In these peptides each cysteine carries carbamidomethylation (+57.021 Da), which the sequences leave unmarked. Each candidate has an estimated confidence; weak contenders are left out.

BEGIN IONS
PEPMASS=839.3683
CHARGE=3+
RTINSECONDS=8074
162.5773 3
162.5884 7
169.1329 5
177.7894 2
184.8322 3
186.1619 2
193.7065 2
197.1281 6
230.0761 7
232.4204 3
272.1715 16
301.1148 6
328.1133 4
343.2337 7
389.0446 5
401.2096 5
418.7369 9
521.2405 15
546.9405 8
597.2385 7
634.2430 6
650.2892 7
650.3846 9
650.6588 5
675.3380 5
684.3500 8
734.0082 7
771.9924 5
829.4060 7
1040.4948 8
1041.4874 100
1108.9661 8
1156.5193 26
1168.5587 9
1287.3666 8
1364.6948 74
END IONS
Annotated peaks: 1041.49 is y9, 1156.52 is y10, 272.17 is y2, 521.24 is y9^2+, 829.41 is y7, 597.24 is b6-NH3, 401.21 is y3, 328.11 is int(DPD)
Best match: DGNPMVAGFQDDLDPDDAELEPR
P(correct): 0.60

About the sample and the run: This one is from Carassius carassius. The sample was digested using trypsin. Mass spectrometer: Q Exactive.